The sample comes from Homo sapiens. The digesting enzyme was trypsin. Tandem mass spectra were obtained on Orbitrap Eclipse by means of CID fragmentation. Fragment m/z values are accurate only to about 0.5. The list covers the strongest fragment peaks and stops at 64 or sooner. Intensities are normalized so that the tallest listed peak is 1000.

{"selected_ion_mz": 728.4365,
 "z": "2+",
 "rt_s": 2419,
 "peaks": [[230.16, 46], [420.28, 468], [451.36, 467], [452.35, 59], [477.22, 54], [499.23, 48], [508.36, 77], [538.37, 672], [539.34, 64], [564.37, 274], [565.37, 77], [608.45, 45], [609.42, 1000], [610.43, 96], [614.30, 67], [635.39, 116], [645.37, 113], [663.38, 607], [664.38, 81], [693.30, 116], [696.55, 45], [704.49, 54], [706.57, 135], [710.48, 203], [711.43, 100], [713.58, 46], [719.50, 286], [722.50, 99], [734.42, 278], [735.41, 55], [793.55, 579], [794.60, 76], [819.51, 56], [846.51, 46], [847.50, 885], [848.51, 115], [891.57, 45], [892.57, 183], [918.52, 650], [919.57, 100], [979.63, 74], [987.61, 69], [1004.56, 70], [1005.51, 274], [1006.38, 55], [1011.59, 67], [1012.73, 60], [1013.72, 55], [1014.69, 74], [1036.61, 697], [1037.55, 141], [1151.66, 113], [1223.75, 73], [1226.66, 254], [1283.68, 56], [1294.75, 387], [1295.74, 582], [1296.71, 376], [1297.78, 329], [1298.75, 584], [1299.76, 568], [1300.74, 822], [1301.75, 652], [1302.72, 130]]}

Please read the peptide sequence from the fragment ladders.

The precursor sits at m/z 728.4365 with charge 2+, so the neutral mass is 1454.858 Da.

y series, read from the C-terminus, starting from water plus a proton (19.018):
y1 451.36: +432.34 = K(+304.21)
y2 538.37: +87.01 = S
y3 609.42: +71.05 = A
y4 722.50: +113.08 = L/I
y5 793.55: +71.05 = A
y6 892.57: +99.02 = V
y7 979.63: +87.06 = S
y8 1036.61: +56.98 = G
Delta (MH+ - last y): 419.26 = D with the terminal +304.21

b fragments, read from the N-terminus, starting with one proton (1.007):
b1 420.28: +419.27 = D with the terminal +304.21
b2 477.22: +56.94 = G
b3 564.37: +87.15 = S
b4 663.38: +99.01 = V
b5 734.42: +71.04 = A
b6 847.50: +113.08 = L/I
b7 918.52: +71.02 = A
b8 1005.51: +86.99 = S
Difference between MH+ less water and the last b ion: 432.35 = K(+304.21)

The peptide comes out as (tmtpro)-DGSVAIASK(tmtpro), calculated mass 1454.859 Da. The steps do not tell L from I, so the letters chosen there are not shown by the ladders.

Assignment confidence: firm, 99%
Ions assigned:
y1	451.36
y2	538.37
y3	609.42
y4	722.50
y5	793.55
y6	892.57
y7	979.63
y8	1036.61
b1	420.28
b2	477.22
b3	564.37
b4	663.38
b5	734.42
b6	847.50
b7	918.52
b8	1005.51
y4-H2O	704.49
b4-H2O	645.37
b8-H2O	987.61
a4	635.39
a6	819.51
precursor-H2O^2+	719.50
y1 M+1	452.35
y2 M+1	539.34
b3 M+1	565.37
y3 M+1	610.43
b4 M+1	664.38
b5 M+1	735.41
y5 M+1	794.60
b6 M+1	848.51
b7 M+1	919.57
b8 M+1	1006.38
y8 M+1	1037.55